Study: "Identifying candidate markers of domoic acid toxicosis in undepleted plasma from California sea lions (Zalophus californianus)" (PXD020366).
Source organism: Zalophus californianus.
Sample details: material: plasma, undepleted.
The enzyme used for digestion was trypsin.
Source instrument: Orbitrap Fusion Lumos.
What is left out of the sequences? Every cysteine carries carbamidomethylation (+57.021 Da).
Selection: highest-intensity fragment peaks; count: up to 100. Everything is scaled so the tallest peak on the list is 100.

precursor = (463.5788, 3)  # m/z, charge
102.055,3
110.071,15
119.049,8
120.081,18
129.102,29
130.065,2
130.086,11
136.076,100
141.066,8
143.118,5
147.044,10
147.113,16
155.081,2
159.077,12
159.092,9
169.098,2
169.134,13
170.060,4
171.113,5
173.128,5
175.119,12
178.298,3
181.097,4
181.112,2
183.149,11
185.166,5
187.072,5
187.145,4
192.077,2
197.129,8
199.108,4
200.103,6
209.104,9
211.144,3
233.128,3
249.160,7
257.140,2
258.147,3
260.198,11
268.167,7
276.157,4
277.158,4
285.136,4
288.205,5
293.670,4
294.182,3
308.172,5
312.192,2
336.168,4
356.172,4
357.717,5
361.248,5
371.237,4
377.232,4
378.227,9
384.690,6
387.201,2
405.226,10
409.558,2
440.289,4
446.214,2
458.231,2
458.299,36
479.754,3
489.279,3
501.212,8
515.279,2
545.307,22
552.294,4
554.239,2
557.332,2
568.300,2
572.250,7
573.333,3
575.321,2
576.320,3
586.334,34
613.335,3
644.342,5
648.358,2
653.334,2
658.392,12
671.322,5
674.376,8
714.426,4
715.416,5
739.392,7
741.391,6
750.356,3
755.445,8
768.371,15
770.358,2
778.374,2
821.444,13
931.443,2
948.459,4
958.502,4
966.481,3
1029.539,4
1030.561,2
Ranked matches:
1. YPVAHFTDPTLK: 99%
Molecular formula: C66H97N15O18
Theoretical neutral mass: 1387.7136 Da
Mass error: +0.7 ppm
From protein: Plasma protease C1 inhibitor (SERPING1, A0A6J2BVP3)
Species: Zalophus californianus
Measured neutral mass: 1387.715 Da
Residues the ladder does not order: P2-V3
Annotation:
imm. H	110.071
imm. F	120.081
y1-H2O	129.102
y1-NH3	130.086
imm. Y	136.076
y1	147.113
a2	233.128
y2	260.198
internal PVA	268.167
internal PTL-H2O	294.182
internal VAH	308.172
internal PTL	312.192
internal AHF	356.172
y3	361.248
internal PVAH	405.226
y4-H2O	440.289
y4	458.299
y8++	479.754
internal HFTD	501.212
y9++	515.279
internal PVAHF	552.294
y5	573.333
y11++	613.335
y6	674.376
y7	821.444
b8	931.443
y8	958.502
y9	1029.539